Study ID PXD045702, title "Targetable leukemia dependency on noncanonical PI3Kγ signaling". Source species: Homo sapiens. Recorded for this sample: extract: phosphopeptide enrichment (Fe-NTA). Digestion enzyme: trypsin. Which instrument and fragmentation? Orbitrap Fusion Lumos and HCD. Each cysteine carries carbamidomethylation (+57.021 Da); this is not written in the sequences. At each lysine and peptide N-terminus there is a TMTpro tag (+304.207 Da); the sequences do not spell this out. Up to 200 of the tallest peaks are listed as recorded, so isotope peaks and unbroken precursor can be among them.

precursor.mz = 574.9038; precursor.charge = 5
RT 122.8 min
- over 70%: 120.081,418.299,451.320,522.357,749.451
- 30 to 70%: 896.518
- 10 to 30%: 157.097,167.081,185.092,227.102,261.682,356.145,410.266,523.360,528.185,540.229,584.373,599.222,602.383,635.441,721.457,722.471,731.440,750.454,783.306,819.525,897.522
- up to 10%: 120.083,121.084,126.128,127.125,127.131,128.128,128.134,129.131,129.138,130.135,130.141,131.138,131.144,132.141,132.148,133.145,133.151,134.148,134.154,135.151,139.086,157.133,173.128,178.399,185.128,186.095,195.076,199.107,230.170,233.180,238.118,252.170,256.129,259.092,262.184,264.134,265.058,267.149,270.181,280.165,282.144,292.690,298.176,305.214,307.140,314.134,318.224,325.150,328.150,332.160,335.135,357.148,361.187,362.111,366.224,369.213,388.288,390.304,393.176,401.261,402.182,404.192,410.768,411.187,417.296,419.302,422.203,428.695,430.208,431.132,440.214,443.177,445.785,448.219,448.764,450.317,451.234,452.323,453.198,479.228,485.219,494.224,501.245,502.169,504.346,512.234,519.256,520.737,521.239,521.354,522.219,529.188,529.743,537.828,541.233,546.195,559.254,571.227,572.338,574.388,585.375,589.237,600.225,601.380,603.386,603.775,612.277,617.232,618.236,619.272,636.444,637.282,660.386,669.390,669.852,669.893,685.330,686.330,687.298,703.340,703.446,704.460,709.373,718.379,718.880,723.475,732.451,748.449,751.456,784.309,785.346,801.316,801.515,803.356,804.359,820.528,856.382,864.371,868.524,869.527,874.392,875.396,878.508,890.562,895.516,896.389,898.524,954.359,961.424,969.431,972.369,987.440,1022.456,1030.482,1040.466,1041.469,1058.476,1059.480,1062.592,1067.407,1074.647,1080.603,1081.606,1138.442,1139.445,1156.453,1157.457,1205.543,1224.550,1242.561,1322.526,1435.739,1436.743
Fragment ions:
* 451.32 = y1
* 522.36 = y2
* 261.68 = y2++
* 635.44 = y3
* 318.22 = y3++
* 722.47 = y4
* 819.53 = y5
* 410.27 = y5++
* 890.56 = y6
* 445.79 = y6++
* 1074.65 = y8
* 537.83 = y8++
* 669.85 = y10++
* 718.38 = y11++
* 418.30 = b1
* 602.38 = b3
* 749.45 = b4
* 896.52 = b5
* 1080.60 = b7
* 1435.74 = b10
* 504.35 = y2-H2O
* 704.46 = y4-H2O
* 801.52 = y5-H2O
* 401.26 = y5-H2O++
* 572.34 = y9-H3PO4++
* 669.39 = y11-H3PO4++
* 709.37 = y11-H2O++
* 584.37 = b3-H2O
* 731.44 = b4-H2O
* 878.51 = b5-H2O
* 1062.59 = b7-H2O
* 390.30 = a1
* 721.46 = a4
* 868.52 = a5
* 157.10 = int PS-CO
* 157.13 = int IA-CO
* 167.08 = int PS-H2O
* 185.09 = int PS
* 185.13 = int IA
* 199.11 = int PE-CO
* 227.10 = int PE
* 238.12 = int PSA-H2O
* 256.13 = int PSA
* 259.09 = int EE
* 264.13 = int PSP-H2O
* 265.06 = int PS(+79.97)
* 280.17 = int PSI-H2O
* 282.14 = int PSP
* 298.18 = int PSI
* 314.13 = int SPE
* 332.16 = int PSF
* 356.15 = int PEE
* 362.11 = int PPS(+79.97)
* 369.21 = int APSI
* 411.19 = int PSPE
* 440.21 = int PSAPS
* 443.18 = int SPEE
* 453.20 = int PEEP
* 479.23 = int PSFF
* 540.23 = int PSPEE
* 546.20 = int PPS(+79.97)PS
* 617.23 = int PPS(+79.97)PSA
* 637.28 = int PSPEEP
* 120.08 = imm F
* 305.21 = intact tag
* 126.13 = reporter ion
* 127.13 = reporter ion
* 127.13 = reporter ion
* 128.13 = reporter ion
* 128.13 = reporter ion
* 129.13 = reporter ion
* 129.14 = reporter ion
* 130.14 = reporter ion
* 130.14 = reporter ion
* 131.14 = reporter ion
* 131.14 = reporter ion
* 132.14 = reporter ion
* 132.15 = reporter ion
* 133.15 = reporter ion
* 133.15 = reporter ion
* 134.15 = reporter ion
* 134.15 = reporter ion
* 135.15 = reporter ion
* 121.08 = imm F isotope
* 186.10 = int PS isotope
* 262.18 = y2++ isotope
* 357.15 = int PEE isotope
* 410.77 = y5++ isotope
* 419.30 = b1 isotope
* 452.32 = y1 isotope
* 523.36 = y2 isotope
* 541.23 = int PSPEE isotope
* 585.38 = b3-H2O isotope
* 603.39 = b3 isotope
* 618.24 = int PPS(+79.97)PSA isotope
* 636.44 = y3 isotope
* 669.89 = y11-H3PO4++ isotope
* 718.88 = y11++ isotope
* 723.48 = y4 isotope
* 732.45 = b4-H2O isotope
* 750.45 = b4 isotope
* 751.46 = b4 2nd isotope
* 820.53 = y5 isotope
* 869.53 = a5 isotope
* 897.52 = b5 isotope
* 898.52 = b5 2nd isotope
* 1081.61 = b7 isotope
* 1436.74 = b10 isotope
Call: IPSFFPSPEEPPS(+79.97)PSAPSIAK
Confidence: probable
Competing matches: IPSFFPSPEEPPSPS(+79.97)APSIAK, unlikely
Same sequence; the site is what is uncertain.
Calculated monoisotopic mass: 2869.4800 Da; Mass error: +0.9 ppm; Backbone bonds with an ion: 14 of 20; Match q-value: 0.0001; Source protein: A-kinase anchor protein 13 (AKAP13, Q12802); Position in protein: 2697-2717; Species: Homo sapiens; Precursor neutral mass: 2869.483 Da